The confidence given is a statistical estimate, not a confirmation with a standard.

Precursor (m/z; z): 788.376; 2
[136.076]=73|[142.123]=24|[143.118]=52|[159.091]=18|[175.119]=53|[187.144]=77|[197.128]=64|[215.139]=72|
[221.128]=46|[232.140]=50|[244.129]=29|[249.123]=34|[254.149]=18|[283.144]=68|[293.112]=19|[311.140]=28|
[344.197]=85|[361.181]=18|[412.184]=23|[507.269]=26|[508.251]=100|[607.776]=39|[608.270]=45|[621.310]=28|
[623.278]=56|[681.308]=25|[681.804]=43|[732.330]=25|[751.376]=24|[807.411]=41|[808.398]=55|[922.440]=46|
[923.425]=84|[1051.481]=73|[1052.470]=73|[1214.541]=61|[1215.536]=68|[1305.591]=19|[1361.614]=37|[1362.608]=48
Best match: ITFYEDK(+58.01)NFQGR, 0.75 or other, 0.25
Observed mass: 1574.737 Da
Ions assigned: y1 at 175.119, y2 at 232.140, y4 at 507.269, y5 at 621.310, y6 at 807.411, y7 at 922.440, y8 at 1051.481, y9 at 1214.541, y9²⁺ at 607.776, y10 at 1361.614, y10²⁺ at 681.308, b2 at 215.139, b2-H2O at 197.128, b3-H2O at 344.197, a2 at 187.144, internal TF-CO at 221.128, internal TF at 249.123, internal FY-CO at 283.144, internal YE at 293.112, internal FY at 311.140, internal TFY at 412.184, immonium Y at 136.076, y9 13C at 1215.536, y10 13C at 1362.608

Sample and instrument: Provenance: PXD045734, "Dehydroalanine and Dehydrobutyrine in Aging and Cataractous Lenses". The biological source of the sample is Homo sapiens. Recorded for this sample: material: lens fiber cells; extract: urea-insoluble fraction; lens region: outer nucleus. Proteolytic enzyme: trypsin. MS instrument: Q Exactive | fragmentation: HCD.